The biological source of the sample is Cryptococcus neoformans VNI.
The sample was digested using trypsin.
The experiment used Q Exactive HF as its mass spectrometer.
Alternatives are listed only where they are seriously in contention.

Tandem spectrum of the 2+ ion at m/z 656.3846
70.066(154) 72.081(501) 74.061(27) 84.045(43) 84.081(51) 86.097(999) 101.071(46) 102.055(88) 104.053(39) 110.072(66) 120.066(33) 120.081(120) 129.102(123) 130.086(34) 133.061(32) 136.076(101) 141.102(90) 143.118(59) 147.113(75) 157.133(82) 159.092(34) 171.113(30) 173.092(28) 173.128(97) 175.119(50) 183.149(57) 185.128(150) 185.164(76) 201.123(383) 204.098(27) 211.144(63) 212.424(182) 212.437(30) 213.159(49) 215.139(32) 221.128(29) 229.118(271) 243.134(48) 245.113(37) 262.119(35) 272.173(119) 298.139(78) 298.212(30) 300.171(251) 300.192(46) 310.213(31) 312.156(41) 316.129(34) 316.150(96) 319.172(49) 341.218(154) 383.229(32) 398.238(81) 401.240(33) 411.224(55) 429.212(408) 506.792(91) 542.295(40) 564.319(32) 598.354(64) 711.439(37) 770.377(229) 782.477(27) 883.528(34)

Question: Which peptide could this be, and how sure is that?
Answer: VESITALSIGPPK
Match confidence: 90%

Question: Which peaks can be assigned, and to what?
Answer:
  86.097 L/I immonium
  72.081 V immonium
  201.123 a2
  229.118 b2
  341.218 y3
  70.066 P immonium
  185.128 int. AL
  129.102 y1-H2O
  316.150 b3
  102.055 E immonium
  157.133 int. AL-CO
  398.238 y4
  298.139 b3-H2O
  147.113 y1
  598.354 y6
  143.118 int. IG-CO
  411.224 b4-H2O
  84.081 K-NH3 immonium
  84.045 E-H2O immonium
  711.439 y7
  883.528 y9
  130.086 y1-NH3
  215.139 int. IT
  383.229 y8-NH3++
  171.113 int. IG
  173.092 int. TA
  74.061 T immonium
  782.477 y8

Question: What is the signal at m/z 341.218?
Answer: What appears at m/z 341.218 is y3, namely the last 3 residues (PPK), charge 1+.

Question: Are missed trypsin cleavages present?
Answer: Zero.

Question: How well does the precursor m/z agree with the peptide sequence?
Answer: A theoretical m/z of 656.3796 puts the error at +7.7 ppm.

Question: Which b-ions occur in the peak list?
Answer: b2 and b3.